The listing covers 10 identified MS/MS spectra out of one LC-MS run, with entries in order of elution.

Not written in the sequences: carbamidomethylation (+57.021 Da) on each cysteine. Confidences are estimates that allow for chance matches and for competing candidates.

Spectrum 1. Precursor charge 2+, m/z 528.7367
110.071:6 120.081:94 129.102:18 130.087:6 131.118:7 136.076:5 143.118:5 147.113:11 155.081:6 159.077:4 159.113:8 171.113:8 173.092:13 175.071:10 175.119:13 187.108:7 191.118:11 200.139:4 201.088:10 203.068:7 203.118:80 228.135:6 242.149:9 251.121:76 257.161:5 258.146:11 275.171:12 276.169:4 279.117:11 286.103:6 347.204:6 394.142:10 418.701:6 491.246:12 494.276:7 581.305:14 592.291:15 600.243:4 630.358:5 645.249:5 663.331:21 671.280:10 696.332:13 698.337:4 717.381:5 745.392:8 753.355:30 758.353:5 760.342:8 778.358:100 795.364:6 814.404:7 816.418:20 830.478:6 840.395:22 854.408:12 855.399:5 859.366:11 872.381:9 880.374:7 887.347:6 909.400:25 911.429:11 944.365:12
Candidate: FMDATSEQK
Conf.: 0.99
Not ruled out: none
Mass error: -0.5 ppm | Intensity explained: 49% | Bonds covered: 7 of 8 | Neutral mass: 1055.459 Da | Order not shown by the fragments: S6-E7
Identified fragments:
y7: 778.358
immonium F: 120.081
a2: 251.121
y8: 909.400
y6: 663.331
y1-H2O: 129.102
y5: 592.291
int(AT): 173.092
y2: 275.171
y4: 491.246
y1: 147.113
b2: 279.117
y2-NH3: 258.146
b3: 394.142
y7-H2O: 760.342
y1-NH3: 130.087
int(AT-H2O): 155.081
y2-H2O: 257.161

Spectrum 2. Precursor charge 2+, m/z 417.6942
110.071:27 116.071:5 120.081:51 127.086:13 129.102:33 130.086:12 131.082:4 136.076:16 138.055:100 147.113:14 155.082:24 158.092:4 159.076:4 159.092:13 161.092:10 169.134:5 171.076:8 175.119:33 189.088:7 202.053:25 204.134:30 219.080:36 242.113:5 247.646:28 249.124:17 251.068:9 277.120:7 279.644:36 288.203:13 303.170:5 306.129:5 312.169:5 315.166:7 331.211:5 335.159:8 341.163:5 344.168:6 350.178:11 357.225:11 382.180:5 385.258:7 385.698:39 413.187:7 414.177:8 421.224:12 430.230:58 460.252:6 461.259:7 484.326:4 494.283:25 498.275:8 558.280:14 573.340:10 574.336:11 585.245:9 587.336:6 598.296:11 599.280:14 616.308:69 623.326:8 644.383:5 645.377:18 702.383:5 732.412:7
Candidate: AM(ox)WPEGK
Conf.: 0.99
Not ruled out: none
Mass error: -0.4 ppm | Intensity explained: 37% | Bonds covered: 5 of 6 | Neutral mass: 833.374 Da | Order not shown by the fragments: P4-E5
Identified fragments:
y5: 616.308
y4: 430.230
precursor-CH4SO 2+: 385.698
b2: 219.080
y1-H2O: 129.102
y2: 204.134
b2-CH4SO: 155.082
y1: 147.113
y5-NH3: 599.280
immonium W: 159.092
y1-NH3: 130.086
y6-CH4SO 2+: 350.178
y5-H2O: 598.296
y3-H2O: 315.166
y6 2+: 382.180
b3-CH4SO: 341.163

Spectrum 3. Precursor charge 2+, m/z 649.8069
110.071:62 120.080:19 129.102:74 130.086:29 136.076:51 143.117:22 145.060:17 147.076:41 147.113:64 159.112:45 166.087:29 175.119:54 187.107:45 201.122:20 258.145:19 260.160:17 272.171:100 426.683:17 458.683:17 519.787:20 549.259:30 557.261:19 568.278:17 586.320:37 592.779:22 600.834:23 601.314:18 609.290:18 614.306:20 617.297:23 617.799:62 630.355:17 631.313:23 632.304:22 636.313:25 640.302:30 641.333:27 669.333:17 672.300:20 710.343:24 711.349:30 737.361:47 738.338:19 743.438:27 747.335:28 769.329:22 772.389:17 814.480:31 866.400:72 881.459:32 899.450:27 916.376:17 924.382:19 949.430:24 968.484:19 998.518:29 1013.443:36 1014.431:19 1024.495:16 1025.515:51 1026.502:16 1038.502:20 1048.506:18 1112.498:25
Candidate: SVVM(ox)ETFNEAR
Conf.: 0.99
Not ruled out: none
Mass error: +1.5 ppm | Intensity explained: 20% | Bonds covered: 6 of 10 | Neutral mass: 1297.599 Da | Order not shown by the fragments: S1-V2, F7-A10
Identified fragments:
y7: 866.400
y1: 175.119
y6: 737.361
b2: 187.107
a2: 159.112
y8: 1013.443
y5: 636.313
y9: 1112.498
immonium F: 120.080
y9-CH4SO: 1048.506

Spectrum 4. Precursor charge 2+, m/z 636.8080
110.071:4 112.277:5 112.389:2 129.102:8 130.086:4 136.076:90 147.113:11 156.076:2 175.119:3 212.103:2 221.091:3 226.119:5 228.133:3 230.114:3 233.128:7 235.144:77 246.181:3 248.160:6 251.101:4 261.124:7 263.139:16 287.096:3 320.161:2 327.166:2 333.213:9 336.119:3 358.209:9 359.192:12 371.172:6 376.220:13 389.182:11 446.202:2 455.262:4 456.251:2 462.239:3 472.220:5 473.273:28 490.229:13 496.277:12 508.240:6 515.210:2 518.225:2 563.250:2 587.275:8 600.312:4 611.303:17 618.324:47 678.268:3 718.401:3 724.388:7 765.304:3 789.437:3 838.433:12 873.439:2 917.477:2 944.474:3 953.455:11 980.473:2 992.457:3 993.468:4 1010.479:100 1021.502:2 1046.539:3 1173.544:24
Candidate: VYGDNIDYSVK
Conf.: 0.99
Not ruled out: none
Mass error: -1.5 ppm | Intensity explained: 63% | Bonds covered: 10 of 10 | Neutral mass: 1271.601 Da | Order not shown by the fragments: none
Identified fragments:
y9: 1010.479
immonium Y: 136.076
a2: 235.144
y10: 1173.544
y5: 611.303
b2: 263.139
y4: 496.277
y7: 838.433
y1: 147.113
y8: 953.455
y3: 333.213
y1-H2O: 129.102
y10 2+: 587.275
y6: 724.388
int(YS): 251.101
y1-NH3: 130.086
int(YG): 221.091
y2: 246.181
int(YGD): 336.119
int(NI): 228.133
b3: 320.161

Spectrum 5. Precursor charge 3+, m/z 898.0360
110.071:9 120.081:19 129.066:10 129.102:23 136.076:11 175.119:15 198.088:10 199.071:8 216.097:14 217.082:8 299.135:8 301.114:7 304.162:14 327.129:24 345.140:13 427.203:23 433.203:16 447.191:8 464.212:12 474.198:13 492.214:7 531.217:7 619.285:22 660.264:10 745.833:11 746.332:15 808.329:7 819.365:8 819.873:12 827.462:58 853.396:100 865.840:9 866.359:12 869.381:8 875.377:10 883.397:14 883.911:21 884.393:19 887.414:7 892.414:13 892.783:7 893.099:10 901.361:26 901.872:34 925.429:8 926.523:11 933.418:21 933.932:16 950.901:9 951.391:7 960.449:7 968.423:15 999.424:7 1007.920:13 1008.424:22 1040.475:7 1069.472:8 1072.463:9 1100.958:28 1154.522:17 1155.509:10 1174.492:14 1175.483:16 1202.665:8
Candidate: AGSEFGENVADAM(ox)QDWDPHWEER
Conf.: 0.99
Not ruled out: none
Mass error: -2.6 ppm | Intensity explained: 56% | Bonds covered: 17 of 22 | Neutral mass: 2691.086 Da | Order not shown by the fragments: A1-G2, A12-D15, P18-H19
Identified fragments:
y6: 853.396
y18 2+: 1100.958
y14 2+: 901.361
b4-H2O: 327.129
y6 2+: 427.203
y16 2+ isotope: 1008.424
y4: 619.285
immonium F: 120.081
y8: 1154.522
y3: 433.203
y1: 175.119
y7: 968.423
y2: 304.162
b3: 216.097
y19 2+: 1174.492
y16 2+: 1007.920
b4: 345.140
b5-H2O: 474.198
a5: 464.212
b3-H2O: 198.088
b2: 129.066
b7-H2O: 660.264
immonium H: 110.071
y17 2+: 1072.463
y13 2+: 865.840
y15 2+: 950.901
int(SE): 217.082
int(SE-H2O): 199.071
y7-NH3: 951.391
y16-NH3 2+: 999.424
int(GEN): 301.114
y12 2+: 808.329
b6-H2O: 531.217
b5: 492.214

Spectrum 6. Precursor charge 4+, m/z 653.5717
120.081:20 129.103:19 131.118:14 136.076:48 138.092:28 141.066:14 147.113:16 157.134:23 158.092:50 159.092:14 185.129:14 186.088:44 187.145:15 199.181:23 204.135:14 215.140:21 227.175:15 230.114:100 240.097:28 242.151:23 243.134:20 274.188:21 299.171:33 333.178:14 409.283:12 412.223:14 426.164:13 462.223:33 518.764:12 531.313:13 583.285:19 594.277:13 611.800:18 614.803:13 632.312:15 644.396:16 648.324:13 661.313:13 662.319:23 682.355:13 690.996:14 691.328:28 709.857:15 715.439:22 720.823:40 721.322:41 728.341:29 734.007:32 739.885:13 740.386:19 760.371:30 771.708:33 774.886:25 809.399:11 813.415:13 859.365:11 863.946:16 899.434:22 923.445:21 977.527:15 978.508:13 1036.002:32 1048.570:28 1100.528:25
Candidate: NALLEDDNTFHLVRPADELDEGK
Conf.: 0.99
Not ruled out: none
Mass error: +0.6 ppm | Intensity explained: 32% | Bonds covered: 10 of 22 | Neutral mass: 2610.258 Da | Order not shown by the fragments: N1-A2, D6-N8, H11-D20
Identified fragments:
a2: 158.092
b2: 186.088
y20 3+: 771.708
b3: 299.171
y18 2+: 1036.002
y19 3+: 734.007
b20 3+: 760.371
y18 3+ isotope: 691.328
immonium F: 120.081
y13 2+ isotope: 740.386
y1-H2O: 129.103
y1: 147.113
y15 2+: 863.946
y3: 333.178
y18 3+: 690.996
y2: 204.135
y14 2+: 813.415
y13 2+: 739.885
y8-NH3: 859.365
y21 3+: 809.399
Further peaks fit a co-eluting peptide: EQADFAIEALAK (2+, m/z 653.34): y5 531.313, y6 644.396, y7 715.439, y9 977.527, y10 1048.570

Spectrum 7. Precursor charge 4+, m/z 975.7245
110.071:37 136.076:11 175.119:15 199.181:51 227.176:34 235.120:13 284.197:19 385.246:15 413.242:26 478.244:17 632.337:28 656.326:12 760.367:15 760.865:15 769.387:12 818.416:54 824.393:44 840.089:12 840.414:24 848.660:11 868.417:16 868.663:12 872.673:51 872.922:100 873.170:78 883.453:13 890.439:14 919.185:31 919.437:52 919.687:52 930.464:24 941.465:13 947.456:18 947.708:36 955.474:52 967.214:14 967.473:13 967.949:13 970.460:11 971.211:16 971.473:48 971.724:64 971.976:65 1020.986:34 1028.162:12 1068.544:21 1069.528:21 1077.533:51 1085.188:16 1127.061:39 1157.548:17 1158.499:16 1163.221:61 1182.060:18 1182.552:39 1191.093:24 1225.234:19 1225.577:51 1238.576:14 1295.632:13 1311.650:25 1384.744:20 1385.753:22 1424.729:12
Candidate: LLGEPHQDYELSHQVLCDNNLLNELHWSEQLR
Conf.: 0.99
Not ruled out: none
Mass error: -0.2 ppm | Intensity explained: 75% | Bonds covered: 22 of 31 | Neutral mass: 3898.869 Da | Order not shown by the fragments: P5-H6, Q7-D8, Y9-E10, C17-D18, N23-E24, S28-L31
Identified fragments:
precursor-NH3 4+ 2nd isotope: 971.976
precursor-NH3 4+ isotope: 971.724
y28 3+: 1163.221
y6: 818.416
y30 4+ isotope: 919.437
y7: 955.474
y30 4+ 2nd isotope: 919.687
y30 3+ isotope: 1225.577
a2: 199.181
y17 2+: 1077.533
precursor-NH3 4+: 971.473
b14 2+: 824.393
b10: 1182.552
y18 2+: 1127.061
immonium H: 110.071
y31 4+ isotope: 947.708
y16 2+: 1020.986
b2: 227.176
y30 4+: 919.185
y5: 632.337
b4: 413.242
y10: 1311.650
y19 2+: 1191.093
b16 2+: 930.464
y8: 1068.544
y30 3+: 1225.234
b3: 284.197
b20 2+: 1182.060
y31 4+: 947.456
y7 2+: 478.244
precursor-H2O 4+: 971.211
y26 3+: 1085.188
b13 2+ isotope: 760.865
b13 2+: 760.367
y1: 175.119
a4: 385.246
b8: 890.439
b21 2+: 1238.576
int(PH): 235.120
y14 2+: 883.453
b11: 1295.632
y11: 1424.729
y20 3+: 840.089
y10 2+: 656.326
b26 3+: 1028.162
immonium Y: 136.076

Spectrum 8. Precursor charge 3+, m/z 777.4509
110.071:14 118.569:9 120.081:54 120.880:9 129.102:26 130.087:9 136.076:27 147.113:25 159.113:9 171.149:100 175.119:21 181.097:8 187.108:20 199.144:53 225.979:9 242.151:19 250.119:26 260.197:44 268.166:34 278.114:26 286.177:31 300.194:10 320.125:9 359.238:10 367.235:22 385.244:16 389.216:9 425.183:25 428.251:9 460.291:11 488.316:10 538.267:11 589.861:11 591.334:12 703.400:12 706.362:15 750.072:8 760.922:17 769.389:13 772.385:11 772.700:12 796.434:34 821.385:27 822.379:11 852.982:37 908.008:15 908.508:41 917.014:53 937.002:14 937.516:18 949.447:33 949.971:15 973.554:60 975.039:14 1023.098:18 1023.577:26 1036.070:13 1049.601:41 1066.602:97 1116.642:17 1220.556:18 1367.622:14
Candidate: VVSVIQLADEVKPHLVDLDLK
Conf.: 0.99
Not ruled out: none
Mass error: +2.2 ppm | Intensity explained: 62% | Bonds covered: 12 of 20 | Neutral mass: 2329.331 Da | Order not shown by the fragments: E10-K12, P13-D17, L18-D19
Identified fragments:
a2: 171.149
y19 2+: 1066.602
y17 2+: 973.554
b2: 199.144
y16 2+: 917.014
y2: 260.197
b9-NH3: 908.508
y9: 1049.601
y15 2+: 852.982
y14 2+: 796.434
b3-H2O: 268.166
b3: 286.177
y1-H2O: 129.102
y1: 147.113
b4-H2O: 367.235
int(VS): 187.108
int(IQ): 242.151
y18 2+: 1023.098
y13 2+: 760.922
b4: 385.244
y16-H2O 2+: 908.008
immonium H: 110.071
b19 2+: 1036.070
y12 2+: 703.400
y4: 488.316
int(SVI): 300.194
y1-NH3: 130.087
int(SVIQ): 428.251
int(VS-CO): 159.113

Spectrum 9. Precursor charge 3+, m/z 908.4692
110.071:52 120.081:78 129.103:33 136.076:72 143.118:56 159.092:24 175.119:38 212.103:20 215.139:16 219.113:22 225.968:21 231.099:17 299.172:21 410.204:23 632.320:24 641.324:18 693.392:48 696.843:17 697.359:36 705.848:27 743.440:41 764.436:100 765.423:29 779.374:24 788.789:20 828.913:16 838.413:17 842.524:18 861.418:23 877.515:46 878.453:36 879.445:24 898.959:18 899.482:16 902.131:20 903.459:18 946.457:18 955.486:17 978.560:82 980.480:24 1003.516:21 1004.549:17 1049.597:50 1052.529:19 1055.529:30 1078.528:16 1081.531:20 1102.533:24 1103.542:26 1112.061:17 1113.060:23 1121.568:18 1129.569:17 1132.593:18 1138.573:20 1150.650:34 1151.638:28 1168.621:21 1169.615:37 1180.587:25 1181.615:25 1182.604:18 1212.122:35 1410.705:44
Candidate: FAVELHPTGEVTEYTATLAYELLR
Conf.: 0.99
Not ruled out: none
Mass error: +0.1 ppm | Intensity explained: 47% | Bonds covered: 13 of 23 | Neutral mass: 2722.386 Da | Order not shown by the fragments: F1-A2, V3-H6, P7-E10, Y20-L23
Identified fragments:
y6: 764.436
y8: 978.560
immonium F: 120.081
immonium Y: 136.076
immonium H: 110.071
y9: 1049.597
y5: 693.392
y7: 877.515
b13: 1410.705
y1: 175.119
b6: 697.359
y10: 1150.650
b13 2+: 705.848
b11: 1180.587
b12-H2O 2+: 632.320
b18 2+: 980.480
b2: 219.113
b10: 1081.531
b12 2+: 641.324
int(TE): 231.099
b13-H2O 2+: 696.843
int(TL): 215.139

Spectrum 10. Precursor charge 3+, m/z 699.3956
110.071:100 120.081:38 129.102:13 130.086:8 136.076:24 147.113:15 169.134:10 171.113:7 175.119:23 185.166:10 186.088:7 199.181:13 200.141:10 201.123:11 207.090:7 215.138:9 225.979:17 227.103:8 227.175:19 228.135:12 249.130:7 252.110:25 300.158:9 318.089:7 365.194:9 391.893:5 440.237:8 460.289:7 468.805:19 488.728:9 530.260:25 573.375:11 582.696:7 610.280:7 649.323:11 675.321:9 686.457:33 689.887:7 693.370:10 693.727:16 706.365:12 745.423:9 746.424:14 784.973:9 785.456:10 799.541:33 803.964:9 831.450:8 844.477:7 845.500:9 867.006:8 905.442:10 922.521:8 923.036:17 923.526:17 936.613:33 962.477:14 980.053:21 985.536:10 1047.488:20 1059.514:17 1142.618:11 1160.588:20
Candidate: HNLYFTEAALHLLLTLAR
Conf.: 0.99
Not ruled out: none
Mass error: +3.4 ppm | Intensity explained: 59% | Bonds covered: 13 of 17 | Neutral mass: 2095.165 Da | Order not shown by the fragments: T6-A8, T15-A17
Identified fragments:
immonium H: 110.071
immonium F: 120.081
y7: 799.541
y6: 686.457
y8: 936.613
b2: 252.110
immonium Y: 136.076
y1: 175.119
y17 2+: 980.053
b9: 1047.488
b10: 1160.588
int(LL): 227.175
y8 2+: 468.805
y16 2+: 923.036
precursor-NH3 3+: 693.727
int(LL-CO): 199.181
int(NL): 228.135
b11 2+: 649.323
y5: 573.375
int(NL-CO): 200.141
b8 2+: 488.728
b5: 675.321
b3: 365.194
y14 2+: 784.973
int(LT): 215.138
y4: 460.289

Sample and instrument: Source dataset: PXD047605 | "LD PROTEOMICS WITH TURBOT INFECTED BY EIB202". The sample material stems from Scophthalmus maximus. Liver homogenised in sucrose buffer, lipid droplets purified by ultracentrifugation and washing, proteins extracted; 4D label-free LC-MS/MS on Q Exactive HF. Sample details: material: liver lipid droplets; time: 48 hours post-injection; treatment: PBS injection (control). Digestion: trypsin. Recorded with HCD fragmentation (instrument: Q Exactive HF).